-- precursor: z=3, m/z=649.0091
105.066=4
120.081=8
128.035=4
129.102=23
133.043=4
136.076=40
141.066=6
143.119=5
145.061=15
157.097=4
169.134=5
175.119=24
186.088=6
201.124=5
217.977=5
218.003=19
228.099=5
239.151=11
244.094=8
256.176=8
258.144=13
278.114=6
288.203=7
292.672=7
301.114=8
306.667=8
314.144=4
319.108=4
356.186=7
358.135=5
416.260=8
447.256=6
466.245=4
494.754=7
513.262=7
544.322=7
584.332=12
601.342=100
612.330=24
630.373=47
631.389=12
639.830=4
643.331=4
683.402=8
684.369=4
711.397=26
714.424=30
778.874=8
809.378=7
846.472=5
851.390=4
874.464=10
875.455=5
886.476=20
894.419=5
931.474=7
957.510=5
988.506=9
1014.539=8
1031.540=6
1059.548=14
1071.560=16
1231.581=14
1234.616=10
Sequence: VRPC(cam)VVYGGAD(cam)IGQQIR
Confidence: probable, 90%
Modifications: carbamidomethylation on C4 and carbamidomethylation on D11; Elemental formula: C83H137N27O25S; Explained intensity: 67%
Fragment matches:
105.066=4 <?>
120.081=8 <?>
128.035=4 <?>
129.102=23 <?>
133.043=4 <immonium C(cam)>
136.076=40 <immonium Y>
141.066=6 <?>
143.119=5 <?>
145.061=15 <?>
157.097=4 <?>
169.134=5 <?>
175.119=24 <y_1>
186.088=6 <internal-GQ>
201.124=5 <?>
217.977=5 <?>
218.003=19 <?>
228.099=5 <?>
239.151=11 <b_2-NH3>
244.094=8 <internal-AD(cam)>
256.176=8 <b_2>
258.144=13 <?>
278.114=6 <internal-YGG>
288.203=7 <y_2>
292.672=7 <?>
301.114=8 <internal-GAD(cam)>
306.667=8 <b_5^2+>
314.144=4 <internal-GQQ>
319.108=4 <?>
356.186=7 <?>
358.135=5 <internal-GGAD(cam)>
416.260=8 <y_3>
447.256=6 <?>
466.245=4 <b_8^2+>
494.754=7 <b_9^2+>
513.262=7 <b_4>
544.322=7 <y_4>
584.332=12 <a_5>
601.342=100 <y_5>
612.330=24 <b_5>
630.373=47 <?>
631.389=12 <?>
639.830=4 <?>
643.331=4 <precursor-NH3^3+>
683.402=8 <a_6>
684.369=4 <?>
711.397=26 <b_6>
714.424=30 <y_6>
778.874=8 <?>
809.378=7 <?>
846.472=5 <?>
851.390=4 <?>
874.464=10 <b_7>
875.455=5 <?>
886.476=20 <y_7>
894.419=5 <?>
931.474=7 <b_8>
957.510=5 <y_8>
988.506=9 <b_9>
1014.539=8 <y_9>
1031.540=6 <a_10>
1059.548=14 <b_10>
1071.560=16 <y_10>
1231.581=14 <b_11>
1234.616=10 <y_11>

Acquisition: The sample comes from Homo sapiens. Recorded for this sample: material: CD4+ T helper cells (TH0 culture); treatment: UV crosslinking; extract: oligo-dT RNA interactome capture eluate, RNase treated. Digestion protease: trypsin. The spectra come from Q Exactive HF, and fragmentation was by HCD.